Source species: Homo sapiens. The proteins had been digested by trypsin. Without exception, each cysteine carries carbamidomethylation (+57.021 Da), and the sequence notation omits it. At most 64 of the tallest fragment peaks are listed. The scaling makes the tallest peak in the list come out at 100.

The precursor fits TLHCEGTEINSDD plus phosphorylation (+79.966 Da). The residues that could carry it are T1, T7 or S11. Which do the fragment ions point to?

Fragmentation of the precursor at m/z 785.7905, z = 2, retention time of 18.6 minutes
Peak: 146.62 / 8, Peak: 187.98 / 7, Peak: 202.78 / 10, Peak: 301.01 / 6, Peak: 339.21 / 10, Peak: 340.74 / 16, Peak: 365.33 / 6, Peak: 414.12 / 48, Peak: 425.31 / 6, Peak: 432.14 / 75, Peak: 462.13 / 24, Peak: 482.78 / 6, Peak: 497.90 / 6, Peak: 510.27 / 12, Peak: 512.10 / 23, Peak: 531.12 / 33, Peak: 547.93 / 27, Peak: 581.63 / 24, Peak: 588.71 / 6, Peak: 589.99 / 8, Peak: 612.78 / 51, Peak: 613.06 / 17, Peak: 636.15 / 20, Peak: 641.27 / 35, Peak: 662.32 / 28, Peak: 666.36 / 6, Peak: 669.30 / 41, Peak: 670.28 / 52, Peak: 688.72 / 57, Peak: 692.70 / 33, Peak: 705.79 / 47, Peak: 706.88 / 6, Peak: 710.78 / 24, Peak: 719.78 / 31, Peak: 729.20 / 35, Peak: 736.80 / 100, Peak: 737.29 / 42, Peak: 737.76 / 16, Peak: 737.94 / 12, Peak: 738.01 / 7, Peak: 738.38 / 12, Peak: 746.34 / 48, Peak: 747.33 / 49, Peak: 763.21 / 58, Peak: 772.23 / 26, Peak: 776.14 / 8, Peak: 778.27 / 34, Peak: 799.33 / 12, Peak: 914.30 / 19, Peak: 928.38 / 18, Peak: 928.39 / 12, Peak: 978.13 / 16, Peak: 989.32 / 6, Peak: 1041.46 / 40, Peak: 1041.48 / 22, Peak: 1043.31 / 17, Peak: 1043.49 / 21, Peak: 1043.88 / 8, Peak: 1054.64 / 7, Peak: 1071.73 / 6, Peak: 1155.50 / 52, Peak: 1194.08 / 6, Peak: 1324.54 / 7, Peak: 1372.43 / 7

Position of the modification: S11. Written out: TLHCEGTEINS[+79.9663]DD. The signal assigned to y6 at 772.23, b9 at 1041.46 and b10 at 1155.50 is compatible with S11 and not with T7. Supporting ion data: b5 at 641.27, b9 at 1041.46 and b10 at 1155.50. Fit: S11, not T1.

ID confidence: near certain, 99%
Fragment annotation: y6 772.23, b5 641.27, b7 799.33, b8 928.38, b9 1041.46, b10 1155.50, y4-H3PO4 432.14, y4-H2O 512.10, b11-H3PO4 2+ 612.78, b12-H3PO4 2+ 670.28, p-H3PO4 2+ 736.80